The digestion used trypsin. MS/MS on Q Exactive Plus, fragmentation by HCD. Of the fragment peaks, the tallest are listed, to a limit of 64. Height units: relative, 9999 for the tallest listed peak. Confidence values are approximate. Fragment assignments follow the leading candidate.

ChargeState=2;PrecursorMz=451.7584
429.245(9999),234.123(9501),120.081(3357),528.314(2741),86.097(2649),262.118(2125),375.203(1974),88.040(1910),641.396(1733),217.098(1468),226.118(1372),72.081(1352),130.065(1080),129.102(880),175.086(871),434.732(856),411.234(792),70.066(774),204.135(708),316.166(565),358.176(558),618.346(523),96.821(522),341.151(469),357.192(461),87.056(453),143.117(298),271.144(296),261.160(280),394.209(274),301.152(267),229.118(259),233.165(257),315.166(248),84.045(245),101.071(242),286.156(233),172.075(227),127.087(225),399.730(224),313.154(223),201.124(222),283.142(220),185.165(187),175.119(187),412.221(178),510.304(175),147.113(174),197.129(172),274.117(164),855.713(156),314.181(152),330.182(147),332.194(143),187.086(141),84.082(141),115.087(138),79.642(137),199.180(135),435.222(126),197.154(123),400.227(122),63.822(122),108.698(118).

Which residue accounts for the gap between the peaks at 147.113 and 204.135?
Observed difference: 57.022. Matching residue: glycine (G). Residue mass: 57.021.

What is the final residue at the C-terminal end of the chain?
Lysine [K].

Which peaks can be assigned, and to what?
147.113: y1+ +K | 204.135: y2+ +G | 332.194: y3+ +Q | 429.245: y4+ +P | 528.314: y5+ +V | 641.396: y6+ +L | 262.118: b2+ +NF | 375.203: b3+ +L | 129.102: y1-H2O+ | 314.181: y3-H2O+ | 315.166: y3-NH3+ | 411.234: y4-H2O+ | 412.221: y4-NH3+ | 357.192: b3-H2O+ | 358.176: b3-NH3+ | 87.056: a1+ | 234.123: a2+ | 197.129: VP internal | 226.118: PQ internal | 233.165: FL-CO internal | 261.160: FL internal | 283.142: PQG internal | 70.066: immonium P | 72.081: immonium V | 84.045: immonium Q-NH3 | 84.082: immonium K-NH3 | 86.097: immonium L/I | 101.071: immonium Q | 120.081: immonium F

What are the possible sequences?
NFLVPQGK
Estimated probability: 0.99